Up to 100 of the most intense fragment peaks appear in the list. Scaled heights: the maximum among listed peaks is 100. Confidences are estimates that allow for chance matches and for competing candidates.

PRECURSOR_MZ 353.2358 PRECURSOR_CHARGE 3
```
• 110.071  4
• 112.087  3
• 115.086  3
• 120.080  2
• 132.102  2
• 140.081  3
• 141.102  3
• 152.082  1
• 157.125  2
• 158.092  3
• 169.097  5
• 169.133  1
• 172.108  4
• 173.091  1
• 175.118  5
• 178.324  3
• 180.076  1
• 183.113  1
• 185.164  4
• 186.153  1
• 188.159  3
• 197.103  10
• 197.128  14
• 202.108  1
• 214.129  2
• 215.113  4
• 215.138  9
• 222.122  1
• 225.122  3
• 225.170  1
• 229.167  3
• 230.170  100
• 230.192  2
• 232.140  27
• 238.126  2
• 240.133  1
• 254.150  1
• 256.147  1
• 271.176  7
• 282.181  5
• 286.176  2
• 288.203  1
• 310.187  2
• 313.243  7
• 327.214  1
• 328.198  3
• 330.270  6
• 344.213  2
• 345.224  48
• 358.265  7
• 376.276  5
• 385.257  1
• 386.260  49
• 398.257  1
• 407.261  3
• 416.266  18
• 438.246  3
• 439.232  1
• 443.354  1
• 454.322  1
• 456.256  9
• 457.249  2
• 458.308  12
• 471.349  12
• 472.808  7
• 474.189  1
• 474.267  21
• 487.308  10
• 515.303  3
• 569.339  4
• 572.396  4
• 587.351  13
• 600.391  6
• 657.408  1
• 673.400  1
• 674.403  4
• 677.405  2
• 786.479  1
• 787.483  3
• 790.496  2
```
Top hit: LK[TMT6plex]EIGRI
ID confidence: 95%
Calculated monoisotopic mass: 1056.6858 Da
Mass error: -0.2 ppm
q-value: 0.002
Peak identities:
230.170,intact tag
345.224,y3
587.351,y5
458.308,y4
471.349,b2
456.256,int(EIGR)
472.808,y6^2+
271.176,y2-17
600.391,b3
572.396,a3
569.339,y5-18
328.198,y3-17
112.087,immonium R-17
132.102,y1
288.203,y2
443.354,a2
454.322,b2-17
657.408,int(K[TMT6plex]EIG)
327.214,y3-18

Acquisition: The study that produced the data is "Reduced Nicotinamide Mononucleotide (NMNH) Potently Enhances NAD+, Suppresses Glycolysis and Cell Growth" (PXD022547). Organism: Homo sapiens. Conditions of this sample: material: cultured cells. Proteolytic enzyme: trypsin. The peptide ions were fragmented by HCD; the mass spectrometer was Orbitrap Fusion Lumos.